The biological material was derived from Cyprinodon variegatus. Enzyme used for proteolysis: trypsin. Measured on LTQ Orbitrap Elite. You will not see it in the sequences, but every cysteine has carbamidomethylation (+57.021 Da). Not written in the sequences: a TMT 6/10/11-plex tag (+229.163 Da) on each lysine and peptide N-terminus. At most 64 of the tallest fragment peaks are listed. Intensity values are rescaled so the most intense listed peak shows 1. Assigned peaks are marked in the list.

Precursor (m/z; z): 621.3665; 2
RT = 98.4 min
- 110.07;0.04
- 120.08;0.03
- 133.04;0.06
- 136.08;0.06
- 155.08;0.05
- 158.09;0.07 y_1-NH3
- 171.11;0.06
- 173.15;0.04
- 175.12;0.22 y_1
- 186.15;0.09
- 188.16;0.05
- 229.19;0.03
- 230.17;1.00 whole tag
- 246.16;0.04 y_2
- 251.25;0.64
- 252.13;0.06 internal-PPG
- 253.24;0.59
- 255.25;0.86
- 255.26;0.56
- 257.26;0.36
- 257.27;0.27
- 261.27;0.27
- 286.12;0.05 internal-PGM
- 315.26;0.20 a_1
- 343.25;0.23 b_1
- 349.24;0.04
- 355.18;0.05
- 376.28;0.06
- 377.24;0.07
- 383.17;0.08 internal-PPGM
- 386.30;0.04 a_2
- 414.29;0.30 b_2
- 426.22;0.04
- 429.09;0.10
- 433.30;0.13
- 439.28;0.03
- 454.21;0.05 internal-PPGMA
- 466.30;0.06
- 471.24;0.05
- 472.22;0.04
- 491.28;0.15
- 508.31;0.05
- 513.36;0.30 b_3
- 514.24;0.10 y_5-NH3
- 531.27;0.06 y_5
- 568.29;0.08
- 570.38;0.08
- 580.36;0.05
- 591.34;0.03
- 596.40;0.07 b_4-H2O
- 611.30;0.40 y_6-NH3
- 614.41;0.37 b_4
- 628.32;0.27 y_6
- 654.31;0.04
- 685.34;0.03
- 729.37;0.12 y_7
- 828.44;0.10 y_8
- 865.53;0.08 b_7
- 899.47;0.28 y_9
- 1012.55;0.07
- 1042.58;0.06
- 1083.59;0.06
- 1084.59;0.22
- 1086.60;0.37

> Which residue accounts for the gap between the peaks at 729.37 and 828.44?
The observed gap, 99.07, agrees with the residue mass of valine (V), 99.07.

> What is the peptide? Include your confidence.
{"LAVTPPGMAR": 0.99}

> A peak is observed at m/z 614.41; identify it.
m/z 614.41 corresponds to b_4, i.e. the first 4 residues (LAVT), charge 1+.

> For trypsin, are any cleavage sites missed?
No site was missed.

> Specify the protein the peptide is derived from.
NADH-ubiquinone oxidoreductase 75 kDa subunit, mitochondrial (A0A3Q2FNI3), residues 612 to 621.